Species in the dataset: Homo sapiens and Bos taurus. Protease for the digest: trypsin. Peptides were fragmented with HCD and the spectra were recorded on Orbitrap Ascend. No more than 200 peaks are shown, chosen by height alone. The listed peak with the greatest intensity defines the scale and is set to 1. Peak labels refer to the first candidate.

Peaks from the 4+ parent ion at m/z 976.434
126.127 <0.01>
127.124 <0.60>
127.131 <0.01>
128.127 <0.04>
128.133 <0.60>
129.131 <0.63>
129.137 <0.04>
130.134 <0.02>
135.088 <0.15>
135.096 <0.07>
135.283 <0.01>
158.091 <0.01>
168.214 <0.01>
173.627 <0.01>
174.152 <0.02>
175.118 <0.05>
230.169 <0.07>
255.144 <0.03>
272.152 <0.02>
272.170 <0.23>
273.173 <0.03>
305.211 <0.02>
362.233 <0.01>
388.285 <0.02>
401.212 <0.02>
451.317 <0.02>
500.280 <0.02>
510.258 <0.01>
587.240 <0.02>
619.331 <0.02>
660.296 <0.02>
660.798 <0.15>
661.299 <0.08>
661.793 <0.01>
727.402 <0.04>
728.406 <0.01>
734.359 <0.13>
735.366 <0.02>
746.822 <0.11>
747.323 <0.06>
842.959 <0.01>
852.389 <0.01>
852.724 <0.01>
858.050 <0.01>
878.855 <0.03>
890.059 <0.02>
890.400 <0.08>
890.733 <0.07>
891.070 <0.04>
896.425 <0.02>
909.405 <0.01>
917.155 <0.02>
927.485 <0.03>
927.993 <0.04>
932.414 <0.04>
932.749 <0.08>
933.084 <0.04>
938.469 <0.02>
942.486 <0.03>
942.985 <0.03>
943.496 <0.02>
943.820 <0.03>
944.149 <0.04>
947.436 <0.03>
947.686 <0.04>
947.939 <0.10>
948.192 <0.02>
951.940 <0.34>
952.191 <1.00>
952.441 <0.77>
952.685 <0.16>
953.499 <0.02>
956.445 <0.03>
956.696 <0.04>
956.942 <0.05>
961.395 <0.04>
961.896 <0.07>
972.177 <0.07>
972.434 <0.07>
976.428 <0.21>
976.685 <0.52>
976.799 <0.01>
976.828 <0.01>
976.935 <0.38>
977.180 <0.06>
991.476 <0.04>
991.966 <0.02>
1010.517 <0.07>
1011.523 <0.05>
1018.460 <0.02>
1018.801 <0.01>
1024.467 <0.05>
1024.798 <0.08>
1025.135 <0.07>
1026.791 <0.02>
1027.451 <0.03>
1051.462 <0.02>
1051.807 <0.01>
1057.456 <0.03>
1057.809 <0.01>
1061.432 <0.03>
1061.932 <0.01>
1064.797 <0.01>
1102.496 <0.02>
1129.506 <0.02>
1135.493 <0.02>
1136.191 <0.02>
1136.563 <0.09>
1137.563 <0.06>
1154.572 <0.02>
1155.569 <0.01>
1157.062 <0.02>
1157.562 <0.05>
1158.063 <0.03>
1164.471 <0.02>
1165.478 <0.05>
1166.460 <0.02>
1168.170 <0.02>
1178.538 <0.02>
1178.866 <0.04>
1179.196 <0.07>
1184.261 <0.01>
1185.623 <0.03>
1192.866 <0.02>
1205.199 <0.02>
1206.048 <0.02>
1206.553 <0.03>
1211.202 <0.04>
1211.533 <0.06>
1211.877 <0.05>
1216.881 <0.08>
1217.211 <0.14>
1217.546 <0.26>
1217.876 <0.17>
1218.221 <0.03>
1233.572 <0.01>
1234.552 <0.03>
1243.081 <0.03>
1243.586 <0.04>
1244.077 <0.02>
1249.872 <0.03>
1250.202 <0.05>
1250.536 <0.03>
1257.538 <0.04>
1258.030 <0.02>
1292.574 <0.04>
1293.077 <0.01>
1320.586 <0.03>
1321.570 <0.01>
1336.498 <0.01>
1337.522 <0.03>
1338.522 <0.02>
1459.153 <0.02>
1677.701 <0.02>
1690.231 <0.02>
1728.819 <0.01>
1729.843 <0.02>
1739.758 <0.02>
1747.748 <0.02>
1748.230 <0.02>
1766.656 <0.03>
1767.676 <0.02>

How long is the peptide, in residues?
Residue count: 32.

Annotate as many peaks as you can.
175.118 y1 +R
272.170 y2 +P
401.212 y3 +E
500.280 y4 +V
727.402 y7 +GGI
953.499 y9 +PE
1010.517 y10 +G
991.476 y16++
1206.048 y20++
362.233 b1 +(tmtpro)-G
619.331 b4 +GAE
734.359 b5 +D
510.258 b7++ +ER
1320.586 b10 +GED
660.798 b10++
746.822 b12++ +GD
961.395 b16++
1061.432 b18++ +AE
890.400 b20+++ +K(tmtpro)D
909.405 b21+++ +G
1168.170 b29+++
1211.202 b30+++ +E
158.091 y1-NH3
255.144 y2-NH3
1136.563 y12-H3PO4
947.436 y15-NH3++
942.486 y16-H3PO4++
1157.062 y20-H3PO4++
1243.081 y22-H3PO4++
951.940 precursor-H3PO4++++
972.177 precursor-NH3++++
976.428 precursor++++
305.211 intact tag
126.127 tag reporter
127.124 tag reporter
127.131 tag reporter
128.127 tag reporter
128.133 tag reporter
129.131 tag reporter
129.137 tag reporter
130.134 tag reporter
273.173 y2 M+1
661.299 b10++ M+1
728.406 y7 M+1
735.366 b5 M+1
747.323 b12++ M+1
890.733 b20+++ M+1
891.070 b20+++ M+2
942.985 y16-H3PO4++ M+1
952.191 precursor-H3PO4++++ M+1
952.441 precursor-H3PO4++++ M+2
952.685 precursor-H3PO4++++ M+3
961.896 b16++ M+1
972.434 precursor-NH3++++ M+1
976.685 precursor++++ M+1
976.935 precursor++++ M+2
977.180 precursor++++ M+3
1011.523 y10 M+1
1061.932 b18++ M+1
1137.563 y12-H3PO4 M+1
1157.562 y20-H3PO4++ M+1
1158.063 y20-H3PO4++ M+2
1206.553 y20++ M+1
1211.533 b30+++ M+1
1211.877 b30+++ M+2
1243.586 y22-H3PO4++ M+1
1244.077 y22-H3PO4++ M+2

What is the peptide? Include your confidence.
(tmtpro)-GGAEDERGEDGDGEQDAEK(tmtpro)DGS(ph)GPEGGIVEPR (0.99)

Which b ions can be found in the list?
b1, b4, b5, b7, b10, b12, b16, b18, b20, b21, b29 and b30.

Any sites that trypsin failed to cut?
2 in total, after R7 and K19.

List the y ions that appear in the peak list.
y1, y2, y3, y4, y7, y9, y10, y16 and y20.